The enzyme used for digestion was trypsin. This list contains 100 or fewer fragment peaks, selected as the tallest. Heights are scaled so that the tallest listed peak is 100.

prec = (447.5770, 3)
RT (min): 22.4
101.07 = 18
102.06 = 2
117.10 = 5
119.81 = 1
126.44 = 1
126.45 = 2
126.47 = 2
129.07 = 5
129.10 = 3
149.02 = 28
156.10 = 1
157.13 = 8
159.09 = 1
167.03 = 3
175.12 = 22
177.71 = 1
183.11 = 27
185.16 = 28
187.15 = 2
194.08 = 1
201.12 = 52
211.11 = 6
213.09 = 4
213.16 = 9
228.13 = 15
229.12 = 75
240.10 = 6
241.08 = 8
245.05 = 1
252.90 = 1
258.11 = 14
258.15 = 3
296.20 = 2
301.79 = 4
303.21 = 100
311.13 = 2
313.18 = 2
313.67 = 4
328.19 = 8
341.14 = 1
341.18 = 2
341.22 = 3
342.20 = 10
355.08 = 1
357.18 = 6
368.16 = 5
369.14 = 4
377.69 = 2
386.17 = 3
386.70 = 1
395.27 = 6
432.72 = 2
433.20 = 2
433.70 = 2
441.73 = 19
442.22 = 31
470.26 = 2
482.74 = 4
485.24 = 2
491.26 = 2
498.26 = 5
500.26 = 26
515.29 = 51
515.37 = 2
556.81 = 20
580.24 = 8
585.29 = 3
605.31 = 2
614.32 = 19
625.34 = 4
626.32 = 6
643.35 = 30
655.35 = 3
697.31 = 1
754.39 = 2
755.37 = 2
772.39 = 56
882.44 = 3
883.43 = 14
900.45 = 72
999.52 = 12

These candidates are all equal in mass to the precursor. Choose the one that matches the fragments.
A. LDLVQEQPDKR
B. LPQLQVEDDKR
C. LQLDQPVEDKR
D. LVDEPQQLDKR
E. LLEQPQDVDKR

LDLVQEQPDKR, option A. Matches among the b and y ions: 14 for A, 3 for B, 4 for C, 5 for D and 3 for E.

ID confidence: 99%
Fragment assignments:
175.12: y1
303.21: y2
515.29: y4
258.15: y4^2+
643.35: y5
772.39: y6
386.70: y6^2+
900.45: y7
999.52: y8
500.26: y8^2+
556.81: y9^2+
614.32: y10^2+
229.12: b2
342.20: b3
498.26: y4-NH3
625.34: y5-H2O
626.32: y5-NH3
313.18: y5-H2O^2+
313.67: y5-NH3^2+
754.39: y6-H2O
755.37: y6-NH3
377.69: y6-H2O^2+
882.44: y7-H2O
883.43: y7-NH3
441.73: y7-H2O^2+
442.22: y7-NH3^2+
491.26: y8-H2O^2+
605.31: y10-H2O^2+
211.11: b2-H2O
201.12: a2
185.16: internal-LV-CO
213.09: internal-PD
213.16: internal-LV
228.13: internal-VQ
240.10: internal-QE-H2O
258.11: internal-QE
328.19: internal-DLV
341.18: internal-PDK
341.22: internal-LVQ
357.18: internal-VQE
368.16: internal-QEQ-H2O
386.17: internal-QEQ
470.26: internal-LVQE
485.24: internal-VQEQ
101.07: imm(Q)
102.06: imm(E)